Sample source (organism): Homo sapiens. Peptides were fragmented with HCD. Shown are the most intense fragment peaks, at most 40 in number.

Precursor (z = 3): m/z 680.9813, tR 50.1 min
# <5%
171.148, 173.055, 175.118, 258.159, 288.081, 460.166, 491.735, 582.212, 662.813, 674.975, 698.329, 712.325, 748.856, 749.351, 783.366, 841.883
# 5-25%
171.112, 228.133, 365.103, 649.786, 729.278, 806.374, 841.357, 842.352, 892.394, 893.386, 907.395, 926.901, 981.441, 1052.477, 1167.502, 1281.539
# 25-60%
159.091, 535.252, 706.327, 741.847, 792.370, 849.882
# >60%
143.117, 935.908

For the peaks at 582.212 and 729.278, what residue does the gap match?
For a gap of 147.066, the match is phenylalanine (F), with residue mass 147.068.

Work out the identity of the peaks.
  143.117 a2
  171.112 b2
  173.055 internal GD
  228.133 b3
  288.081 internal GDD
  535.252 y8++
  582.212 y4
  649.786 y10++
  674.975 parent-H2O+++
  706.327 y11++
  729.278 y5
  741.847 y12++
  783.366 y13-H2O++
  792.370 y13++
  849.882 y14++
  907.395 y15++
  926.901 y16-H2O++
  935.908 y16++
  981.441 y7-NH3
  1052.477 y8-NH3
  1167.502 y9-NH3
  1281.539 y10-NH3

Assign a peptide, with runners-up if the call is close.
1. GLGDDTALNDARLFC(cam)C(cam)RS [0.99]

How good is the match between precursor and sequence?
Theoretical m/z 680.9790; mass error +3.3 ppm.